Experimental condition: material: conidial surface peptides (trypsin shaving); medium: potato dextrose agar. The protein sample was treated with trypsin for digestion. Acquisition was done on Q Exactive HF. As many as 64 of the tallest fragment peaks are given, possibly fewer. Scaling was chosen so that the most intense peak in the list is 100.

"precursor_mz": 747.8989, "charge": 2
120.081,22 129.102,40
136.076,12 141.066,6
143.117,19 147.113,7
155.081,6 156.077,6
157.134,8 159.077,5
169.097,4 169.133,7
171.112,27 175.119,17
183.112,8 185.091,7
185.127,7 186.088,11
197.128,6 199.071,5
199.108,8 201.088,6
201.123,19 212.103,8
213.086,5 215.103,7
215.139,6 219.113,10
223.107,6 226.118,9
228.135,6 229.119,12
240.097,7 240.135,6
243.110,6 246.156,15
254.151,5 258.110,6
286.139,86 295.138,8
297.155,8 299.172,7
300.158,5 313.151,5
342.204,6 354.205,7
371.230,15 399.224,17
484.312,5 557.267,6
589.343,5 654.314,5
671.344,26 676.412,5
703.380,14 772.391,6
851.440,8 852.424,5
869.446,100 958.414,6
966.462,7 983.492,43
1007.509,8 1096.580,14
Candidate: AVDLLNPTPQAEAR (prob. 99%)
Modified residues: none
Elemental formula: C64H107N19O22
Calculated mass: 1493.7838 Da
Precursor mass error: -0.4 ppm
Cleavages seen: 9 of 13
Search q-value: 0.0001
Precursor neutral mass: 1493.783 Da
Cleavage: one end was not made by the enzyme
Order not fixed by the main ion series: A1-V2, P9-E12
Peak labels: a2+ (143.12); b2+ (171.11); y1+ (175.12); int PT (199.11); int AE (201.09); int DL-CO (201.12); int NP (212.10); int VD (215.10); int PQ (226.12); int LN (228.14); int DL (229.12); y2+ (246.16); b3+ (286.14); int NPT-H2O (295.14); int PQA (297.16); int NPT (313.15); int DLL (342.20); a4+ (371.23); b4+ (399.22); y5-NH3+ (557.27); y6-NH3+ (654.31); y6+ (671.34); y13-H2O++ (703.38); y7+ (772.39); y8-H2O+ (851.44); y8-NH3+ (852.42); y8+ (869.45); y9-NH3+ (966.46); y9+ (983.49); y10+ (1096.58)